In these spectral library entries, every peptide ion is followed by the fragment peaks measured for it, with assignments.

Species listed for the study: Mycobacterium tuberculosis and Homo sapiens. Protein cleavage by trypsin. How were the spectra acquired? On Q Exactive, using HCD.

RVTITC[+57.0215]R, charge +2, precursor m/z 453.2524
mz: 101.071, int: 9
mz: 110.071, int: 24
mz: 112.087, int: 26 <imm. R-NH3>
mz: 113.071, int: 7
mz: 115.087, int: 14
mz: 116.017, int: 14
mz: 116.071, int: 6
mz: 120.081, int: 9
mz: 126.055, int: 5
mz: 127.086, int: 6
mz: 129.102, int: 34
mz: 130.086, int: 8
mz: 133.043, int: 64 <imm. C(cam)>
mz: 136.076, int: 12
mz: 139.050, int: 10
mz: 140.082, int: 5
mz: 141.066, int: 5
mz: 143.118, int: 5
mz: 145.097, int: 5
mz: 147.113, int: 15
mz: 157.060, int: 12
mz: 157.108, int: 15 <y_1-H2O>
mz: 158.092, int: 33 <y_1-NH3>
mz: 169.133, int: 14
mz: 173.092, int: 6
mz: 173.128, int: 10
mz: 175.119, int: 57 <y_1>
mz: 185.056, int: 27
mz: 186.088, int: 5
mz: 187.108, int: 12
mz: 197.128, int: 7
mz: 201.124, int: 7
mz: 211.156, int: 20
mz: 213.033, int: 7
mz: 228.181, int: 4 <a_2>
mz: 230.059, int: 38
mz: 232.141, int: 5
mz: 239.151, int: 6 <b_2-NH3>
mz: 248.070, int: 12
mz: 253.166, int: 6
mz: 258.054, int: 6
mz: 259.038, int: 9
mz: 262.086, int: 6
mz: 270.192, int: 5
mz: 276.065, int: 60
mz: 286.187, int: 7
mz: 288.202, int: 55
mz: 303.213, int: 11
mz: 315.700, int: 6
mz: 318.122, int: 11 <y_2-NH3>
mz: 335.150, int: 7 <y_2>
mz: 347.138, int: 5
mz: 352.678, int: 6
mz: 357.224, int: 8 <b_3>
mz: 375.133, int: 8
mz: 380.175, int: 7
mz: 398.287, int: 6
mz: 399.274, int: 5
mz: 403.230, int: 18
mz: 407.748, int: 17
mz: 416.298, int: 100
mz: 419.171, int: 8 <y_3-NH3>
mz: 422.724, int: 8
mz: 431.240, int: 20
mz: 436.196, int: 5 <y_3>
mz: 442.313, int: 10 <a_4>
mz: 444.234, int: 6
mz: 444.740, int: 70 <p-NH3++>
mz: 450.218, int: 5
mz: 470.307, int: 16 <b_4>
mz: 472.150, int: 5
mz: 490.160, int: 6
mz: 502.300, int: 12
mz: 507.266, int: 5
mz: 527.328, int: 7
mz: 531.326, int: 51
mz: 543.358, int: 6 <a_5>
mz: 549.286, int: 8
mz: 553.345, int: 6 <b_5-H2O>
mz: 554.333, int: 5 <b_5-NH3>
mz: 571.355, int: 13 <b_5>
mz: 594.299, int: 20
mz: 606.303, int: 5
mz: 617.324, int: 8
mz: 630.392, int: 37
mz: 636.323, int: 12
mz: 640.376, int: 6
mz: 650.328, int: 27 <y_5>
mz: 703.390, int: 7 <a_6>
mz: 704.379, int: 5
mz: 705.339, int: 5
mz: 722.355, int: 12
mz: 731.383, int: 11 <b_6>
mz: 735.388, int: 7
mz: 745.419, int: 30
mz: 749.396, int: 32 <y_6>
mz: 755.406, int: 5
mz: 759.374, int: 7
mz: 803.378, int: 11
mz: 846.449, int: 12
Match confidence: 99%

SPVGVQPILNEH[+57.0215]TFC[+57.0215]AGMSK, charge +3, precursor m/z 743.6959
mz: 101.071, int: 40 <imm. Q>
mz: 102.055, int: 9 <imm. E>
mz: 104.053, int: 9 <imm. M>
mz: 110.071, int: 44 <imm. H>
mz: 120.081, int: 50 <imm. F>
mz: 126.055, int: 15
mz: 129.102, int: 77 <y_1-H2O>
mz: 130.065, int: 9
mz: 130.086, int: 22 <y_1-NH3>
mz: 133.043, int: 18 <imm. C(cam)>
mz: 136.076, int: 45
mz: 141.102, int: 10
mz: 143.118, int: 22
mz: 147.113, int: 38 <y_1>
mz: 157.097, int: 100 <a_2>
mz: 159.091, int: 16
mz: 165.102, int: 13
mz: 167.093, int: 13
mz: 169.133, int: 41
mz: 171.112, int: 15
mz: 173.128, int: 14
mz: 175.119, int: 20
mz: 179.048, int: 11
mz: 183.113, int: 9
mz: 183.149, int: 32
mz: 185.092, int: 80 <b_2>
mz: 185.165, int: 20
mz: 187.108, int: 9
mz: 197.128, int: 27
mz: 199.180, int: 13
mz: 200.139, int: 31
mz: 201.123, int: 15
mz: 204.134, int: 10
mz: 211.144, int: 25
mz: 213.159, int: 23
mz: 215.139, int: 12
mz: 216.134, int: 11 <y_2-H2O>
mz: 226.118, int: 10
mz: 227.175, int: 11
mz: 228.134, int: 34
mz: 229.118, int: 9
mz: 234.144, int: 36 <y_2>
mz: 240.133, int: 9
mz: 242.150, int: 11
mz: 254.149, int: 21 <internal PVG>
mz: 258.123, int: 20
mz: 266.149, int: 34 <b_3-H2O>
mz: 272.172, int: 22
mz: 284.161, int: 30 <b_3>
mz: 285.155, int: 18 <internal GVQ>
mz: 287.134, int: 13
mz: 291.166, int: 11
mz: 296.196, int: 9
mz: 308.106, int: 34
mz: 321.067, int: 10
mz: 323.171, int: 12 <b_4-H2O>
mz: 325.224, int: 12
mz: 339.079, int: 60
mz: 339.202, int: 10 <internal QPI>
mz: 341.181, int: 54 <b_4>
mz: 353.218, int: 14 <internal PVGV>
mz: 367.235, int: 11
mz: 385.250, int: 9
mz: 400.219, int: 16
mz: 405.194, int: 16
mz: 412.254, int: 25 <a_5>
mz: 422.201, int: 18 <y_4>
mz: 440.250, int: 25 <b_5>
mz: 481.280, int: 19 <internal PVGVQ>
mz: 482.266, int: 12
mz: 486.147, int: 24
mz: 493.243, int: 9 <y_5>
mz: 498.338, int: 11
mz: 499.285, int: 20
mz: 568.307, int: 12 <b_6>
mz: 612.363, int: 11
mz: 653.272, int: 10 <y_6>
mz: 698.458, int: 12
mz: 726.327, int: 12 <y_12++>
mz: 726.823, int: 17 <y_12++ M+1>
mz: 770.409, int: 9
mz: 800.337, int: 12 <y_7>
mz: 822.373, int: 13
mz: 822.886, int: 12 <y_14-NH3++>
mz: 831.390, int: 66 <y_14++>
mz: 875.417, int: 13
mz: 878.390, int: 13
mz: 886.418, int: 20 <y_15-H2O++>
mz: 886.908, int: 43 <y_15-NH3++>
mz: 901.383, int: 15 <y_8>
mz: 973.454, int: 16
mz: 973.970, int: 21
mz: 988.498, int: 9
mz: 1023.486, int: 12
mz: 1060.543, int: 9
mz: 1095.473, int: 14 <y_9>
mz: 1338.562, int: 13 <y_11>
mz: 1339.566, int: 16 <y_11 M+1>
mz: 1452.623, int: 10
mz: 1661.777, int: 14 <y_14>
Match confidence: 90%

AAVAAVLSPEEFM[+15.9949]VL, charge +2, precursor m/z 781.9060
mz: 101.071, int: 6
mz: 102.055, int: 10 <imm. E>
mz: 110.071, int: 17
mz: 115.086, int: 11 <a_2>
mz: 120.080, int: 80 <imm. F>
mz: 126.054, int: 10
mz: 129.102, int: 20
mz: 130.086, int: 7
mz: 133.042, int: 8
mz: 136.075, int: 23
mz: 143.081, int: 21 <b_2>
mz: 143.117, int: 10
mz: 146.096, int: 7
mz: 147.112, int: 8
mz: 157.097, int: 7
mz: 159.091, int: 11
mz: 169.096, int: 8
mz: 171.112, int: 18
mz: 173.128, int: 8
mz: 175.118, int: 17
mz: 181.159, int: 9
mz: 183.112, int: 6
mz: 183.148, int: 12
mz: 185.092, int: 7
mz: 185.164, int: 8
mz: 187.143, int: 10
mz: 197.128, int: 27
mz: 199.107, int: 11
mz: 200.139, int: 6
mz: 201.122, int: 9
mz: 211.143, int: 10
mz: 214.086, int: 17
mz: 214.117, int: 17
mz: 215.139, int: 8
mz: 219.115, int: 18
mz: 227.102, int: 26
mz: 228.133, int: 6
mz: 231.170, int: 26 <y_2>
mz: 242.149, int: 80 <b_3>
mz: 244.092, int: 6
mz: 247.110, int: 12
mz: 259.179, int: 7
mz: 268.164, int: 16
mz: 285.155, int: 41
mz: 285.190, int: 12 <a_4>
mz: 295.110, int: 19
mz: 296.196, int: 6
mz: 311.170, int: 6
mz: 313.186, int: 64 <b_4>
mz: 339.201, int: 18
mz: 341.181, int: 7
mz: 341.218, int: 11 <internal VAAV>
mz: 355.233, int: 10 <internal AAVL>
mz: 356.144, int: 34 <internal PEE>
mz: 356.228, int: 24 <a_5>
mz: 367.232, int: 14
mz: 378.204, int: 7 <y_3>
mz: 382.207, int: 6
mz: 384.222, int: 100 <b_5>
mz: 394.176, int: 9 <internal FM[+15.9949]V>
mz: 406.141, int: 14 <internal EFM[+15.9949]-H2O>
mz: 412.255, int: 19
mz: 424.152, int: 10 <internal EFM[+15.9949]>
mz: 426.273, int: 12
mz: 438.273, int: 12
mz: 443.175, int: 14 <internal SPEE>
mz: 452.283, int: 7
mz: 453.244, int: 11
mz: 455.296, int: 13 <a_6>
mz: 471.253, int: 7
mz: 475.215, int: 6
mz: 483.291, int: 50 <b_6>
mz: 497.306, int: 26
mz: 503.212, int: 20 <internal PEEF>
mz: 525.344, int: 10
mz: 530.301, int: 6
mz: 570.319, int: 8
mz: 584.341, int: 10
mz: 586.246, int: 18
mz: 590.244, int: 12
mz: 596.374, int: 19 <b_7>
mz: 608.317, int: 8
mz: 632.231, int: 6
mz: 650.246, int: 38 <internal PEEFM[+15.9949]>
mz: 683.413, int: 12
mz: 685.319, int: 6
mz: 703.329, int: 6
mz: 719.266, int: 10
mz: 737.277, int: 20
mz: 749.312, int: 18 <internal PEEFM[+15.9949]V>
mz: 816.416, int: 6 <y_7-CH4SO>
mz: 836.340, int: 12
mz: 850.357, int: 7
mz: 880.410, int: 26 <y_7>
mz: 903.447, int: 6 <y_8-CH4SO>
mz: 939.575, int: 8
mz: 949.434, int: 8 <y_8-H2O>
mz: 967.434, int: 6 <y_8>
mz: 1038.542, int: 9 <b_11>
mz: 1364.677, int: 12
Match confidence: 99%

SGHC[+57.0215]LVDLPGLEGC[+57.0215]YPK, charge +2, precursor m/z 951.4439
mz: 101.071, int: 14
mz: 102.055, int: 7 <imm. E>
mz: 110.071, int: 53 <imm. H>
mz: 120.080, int: 20
mz: 126.055, int: 7
mz: 129.102, int: 22 <y_1-H2O>
mz: 133.042, int: 8 <imm. C(cam)>
mz: 136.075, int: 17 <imm. Y>
mz: 147.112, int: 16 <y_1>
mz: 155.081, int: 5
mz: 159.091, int: 6
mz: 175.118, int: 29
mz: 185.092, int: 5
mz: 185.164, int: 15
mz: 187.143, int: 5
mz: 197.128, int: 17
mz: 201.123, int: 7
mz: 212.102, int: 6
mz: 213.159, int: 20
mz: 215.138, int: 77
mz: 216.097, int: 9
mz: 225.122, int: 10
mz: 226.154, int: 10 <y_2-H2O>
mz: 229.116, int: 6
mz: 230.113, int: 16
mz: 240.134, int: 5
mz: 243.133, int: 100
mz: 244.164, int: 40 <y_2>
mz: 264.108, int: 20 <b_3-H2O>
mz: 268.164, int: 5 <internal LPG>
mz: 270.144, int: 6
mz: 272.171, int: 8
mz: 282.119, int: 46 <b_3>
mz: 296.195, int: 18
mz: 298.095, int: 10
mz: 299.142, int: 10
mz: 314.205, int: 9
mz: 317.145, int: 10
mz: 324.190, int: 21
mz: 342.201, int: 61
mz: 344.212, int: 11
mz: 351.138, int: 10
mz: 357.178, int: 7
mz: 397.204, int: 9 <internal PGLE>
mz: 407.225, int: 11 <y_3>
mz: 412.221, int: 6
mz: 414.153, int: 14 <a_4>
mz: 425.238, int: 7 <internal VDLP>
mz: 430.228, int: 7
mz: 441.205, int: 10
mz: 442.150, int: 39 <b_4>
mz: 455.284, int: 9
mz: 458.233, int: 43
mz: 464.222, int: 15
mz: 471.257, int: 7
mz: 527.236, int: 13 <a_5>
mz: 538.324, int: 10
mz: 545.266, int: 26
mz: 555.231, int: 32 <b_5>
mz: 556.329, int: 6
mz: 624.276, int: 19 <y_5>
mz: 626.295, int: 8
mz: 654.296, int: 20 <b_6>
mz: 658.349, int: 7
mz: 659.351, int: 7
mz: 745.381, int: 18
mz: 746.385, int: 22
mz: 749.310, int: 6
mz: 753.305, int: 7
mz: 769.323, int: 27 <b_7>
mz: 777.315, int: 7
mz: 854.412, int: 6 <a_8>
mz: 858.469, int: 6
mz: 859.470, int: 9
mz: 879.433, int: 6
mz: 882.410, int: 24 <b_8>
mz: 923.421, int: 6 <y_8>
mz: 960.517, int: 9
mz: 1020.478, int: 55 <y_9>
mz: 1127.604, int: 23
mz: 1128.605, int: 71
mz: 1129.607, int: 89
mz: 1133.563, int: 15 <y_10>
mz: 1152.617, int: 7
mz: 1199.599, int: 10
mz: 1214.634, int: 13
mz: 1215.636, int: 36
mz: 1216.639, int: 50
mz: 1248.586, int: 18 <y_11>
mz: 1326.679, int: 8
mz: 1327.676, int: 11
mz: 1343.692, int: 13
mz: 1344.695, int: 22
mz: 1347.657, int: 12 <y_12>
mz: 1444.741, int: 16
mz: 1445.745, int: 31
mz: 1460.741, int: 6 <y_13>
mz: 1461.742, int: 7 <y_13 M+1>
mz: 1558.825, int: 9
mz: 1559.829, int: 12
Match confidence: 99%